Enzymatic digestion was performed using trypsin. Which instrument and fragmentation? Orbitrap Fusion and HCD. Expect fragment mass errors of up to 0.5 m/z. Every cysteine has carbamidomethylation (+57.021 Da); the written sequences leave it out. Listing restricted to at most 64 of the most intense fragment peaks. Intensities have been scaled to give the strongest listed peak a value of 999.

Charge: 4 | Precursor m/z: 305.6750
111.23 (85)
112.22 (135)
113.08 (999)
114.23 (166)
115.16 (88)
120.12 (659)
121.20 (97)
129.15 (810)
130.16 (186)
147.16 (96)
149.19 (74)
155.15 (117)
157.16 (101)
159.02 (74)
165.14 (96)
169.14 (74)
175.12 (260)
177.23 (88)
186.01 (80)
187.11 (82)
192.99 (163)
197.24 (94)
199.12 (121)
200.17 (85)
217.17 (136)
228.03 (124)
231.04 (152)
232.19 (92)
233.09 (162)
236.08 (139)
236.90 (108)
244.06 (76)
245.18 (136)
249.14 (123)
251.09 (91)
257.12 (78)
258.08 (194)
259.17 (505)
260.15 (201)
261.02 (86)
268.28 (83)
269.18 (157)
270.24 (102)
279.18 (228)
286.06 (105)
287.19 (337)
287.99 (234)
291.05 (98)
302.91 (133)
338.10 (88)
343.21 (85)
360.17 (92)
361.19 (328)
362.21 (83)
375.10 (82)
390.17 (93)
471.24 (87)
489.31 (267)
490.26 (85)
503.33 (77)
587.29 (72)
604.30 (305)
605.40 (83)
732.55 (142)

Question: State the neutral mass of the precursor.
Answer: Take the m/z, subtract 1.00728, multiply what remains by 4, and you get 1218.671 Da.

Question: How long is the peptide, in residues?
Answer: 11 residues.

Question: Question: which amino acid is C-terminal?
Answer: K (lysine).

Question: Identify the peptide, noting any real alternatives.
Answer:
1. VKFLGADERGK (prob. 99%)

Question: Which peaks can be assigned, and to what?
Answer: y1-H2O = 129.15, immonium F = 120.12, y5 = 604.30, y4 = 489.31, y5^2+ = 302.91, y1 = 147.16, y3 = 360.17, b4-NH3 or y4-H2O = 471.24, y4 iso1 = 490.26, y5 iso1 = 605.40, y5-NH3 = 587.29

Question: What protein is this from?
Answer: Polyribonucleotide nucleotidyltransferase (pnp, A9W8P8), residues 675 to 685.

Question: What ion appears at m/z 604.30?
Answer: Peak m/z 604.30 -> y5: the last 5 residues (DERGK), charge 1+.